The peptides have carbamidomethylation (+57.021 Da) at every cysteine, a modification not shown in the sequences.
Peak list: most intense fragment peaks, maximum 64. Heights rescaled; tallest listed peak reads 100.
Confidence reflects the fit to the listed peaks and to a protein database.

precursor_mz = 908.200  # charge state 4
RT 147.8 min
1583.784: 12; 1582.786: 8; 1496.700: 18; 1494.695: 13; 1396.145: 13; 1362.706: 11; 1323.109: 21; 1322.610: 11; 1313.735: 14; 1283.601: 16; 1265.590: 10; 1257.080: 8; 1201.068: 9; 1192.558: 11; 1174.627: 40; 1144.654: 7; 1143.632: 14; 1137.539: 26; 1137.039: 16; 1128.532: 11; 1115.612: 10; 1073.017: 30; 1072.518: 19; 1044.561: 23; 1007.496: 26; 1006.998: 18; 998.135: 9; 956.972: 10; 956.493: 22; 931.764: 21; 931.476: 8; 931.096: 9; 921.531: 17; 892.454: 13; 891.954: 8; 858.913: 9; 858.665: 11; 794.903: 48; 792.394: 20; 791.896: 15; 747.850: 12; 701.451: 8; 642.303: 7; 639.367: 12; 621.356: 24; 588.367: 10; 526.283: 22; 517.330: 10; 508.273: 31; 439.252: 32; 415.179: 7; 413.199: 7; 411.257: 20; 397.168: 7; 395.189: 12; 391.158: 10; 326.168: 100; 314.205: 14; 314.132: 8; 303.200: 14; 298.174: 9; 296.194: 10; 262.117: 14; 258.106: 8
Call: TVPDLLSIFNEQEMTETVHDTNGHGYLATLVGK 99%
Mods: none | Monoisotopic mass: 3628.7719 Da | Explained intensity: 62% | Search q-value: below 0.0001 | Organism: Sparus aurata | Neutral mass: 3628.771 Da
Fragment ions:
y3 +VGK	303.200
y5 +TL	517.330
y6 +A	588.367
y7 +L	701.451
y9 +GY	921.531
y11 +GH	1115.612
y15	1582.786
y15^2+	791.896
y17^2+ +TV	891.954
y19^2+ +TE	1006.998
y20^2+ +M	1072.518
y21^2+ +E	1137.039
y23^2+ +EQ	1265.590
y24^2+ +N	1322.610
y25^2+ +F	1396.145
y25^3+	931.096
b3 +TVP	298.174
b4 +D	413.199
b5 +L	526.283
b6 +L	639.367
y21-NH3^2+	1128.532
y23-NH3^2+	1257.080
b4-H2O	395.189
b5-H2O	508.273
b6-H2O	621.356
int LLS-H2O	296.194
int LLS	314.205
int PDL	326.168
int FNE	391.158
int PDLL	439.252
y15^2+ isotope	792.394
y17^2+ isotope	892.454
y19^2+ isotope	1007.496
y20^2+ isotope	1073.017
y21^2+ isotope	1137.539
y24^2+ isotope	1323.109
y15 isotope	1583.784

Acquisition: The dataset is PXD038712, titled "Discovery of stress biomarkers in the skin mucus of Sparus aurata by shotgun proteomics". The sample was sourced from Sparus aurata. Conditions of this sample: material: skin mucus; treatment: hypoxia. The protease here was trypsin. Instrument for these spectra: Q Exactive.